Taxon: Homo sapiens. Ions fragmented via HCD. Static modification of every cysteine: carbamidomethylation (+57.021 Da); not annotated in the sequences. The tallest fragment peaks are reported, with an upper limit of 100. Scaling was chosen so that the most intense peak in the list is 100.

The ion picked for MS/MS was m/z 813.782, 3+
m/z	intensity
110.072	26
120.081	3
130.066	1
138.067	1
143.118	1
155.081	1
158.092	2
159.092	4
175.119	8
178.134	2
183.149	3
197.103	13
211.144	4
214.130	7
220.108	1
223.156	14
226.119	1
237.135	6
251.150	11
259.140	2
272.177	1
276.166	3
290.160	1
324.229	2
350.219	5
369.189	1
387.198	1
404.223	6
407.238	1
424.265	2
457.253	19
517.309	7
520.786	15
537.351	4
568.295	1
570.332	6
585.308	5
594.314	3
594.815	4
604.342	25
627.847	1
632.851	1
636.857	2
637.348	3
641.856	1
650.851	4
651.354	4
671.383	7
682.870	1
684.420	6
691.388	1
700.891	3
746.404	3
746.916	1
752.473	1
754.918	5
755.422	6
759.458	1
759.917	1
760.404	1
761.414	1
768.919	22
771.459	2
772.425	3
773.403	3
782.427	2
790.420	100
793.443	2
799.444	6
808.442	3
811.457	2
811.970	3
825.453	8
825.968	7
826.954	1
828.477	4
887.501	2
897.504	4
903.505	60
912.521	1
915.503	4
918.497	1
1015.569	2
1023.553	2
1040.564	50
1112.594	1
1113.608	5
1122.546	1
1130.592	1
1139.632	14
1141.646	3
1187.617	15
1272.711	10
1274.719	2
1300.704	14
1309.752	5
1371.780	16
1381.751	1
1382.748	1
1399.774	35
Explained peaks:
175.119,y1
276.166,y2
404.223,y3
517.309,y4
604.342,y5
790.420,y6
903.505,y7
1040.564,y8
520.786,y8(2+)
1139.632,y9
1309.752,y11
1113.608,y20(2+)
214.130,b2
424.265,b4
537.351,b5
684.420,b6
771.459,b7
828.477,b8
915.503,b9
1130.592,b11
1187.617,b12
594.314,b12(2+)
1300.704,b13
650.851,b13(2+)
1399.774,b14
768.919,b15(2+)
825.453,b16(2+)
918.497,b17(2+)
158.092,y1-NH3
259.140,y2-NH3
387.198,y3-NH3
773.403,y6-NH3
197.103,b2-NH3
407.238,b4-NH3
811.457,b8-NH3
897.504,b9-H2O
1112.594,b11-H2O
585.308,b12-H2O(2+)
641.856,b13-H2O(2+)
1381.751,b14-H2O
1382.748,b14-NH3
691.388,b14-H2O(2+)
759.917,b15-H2O(2+)
760.404,b15-NH3(2+)
1272.711,a13
1371.780,a14
183.149,int. PL-CO
211.144,int. PL
223.156,int. HI-CO
237.135,int. VH
251.150,int. HI
324.229,int. PLL
350.219,int. LVH
110.072,imm. H
120.081,imm. F
159.092,imm. W
594.815,b12(2+) 13C
651.354,b13(2+) 13C
Proposed sequence: GRPLLFSGSQSGLVHIWSLQTR (very strong)
Mods: none
Formula: C110H175N33O30
Taxon: Homo sapiens
Neutral mass: 2438.324 Da
Residues whose order the peaks leave open: G1-R2, P3-L4, Q10-S11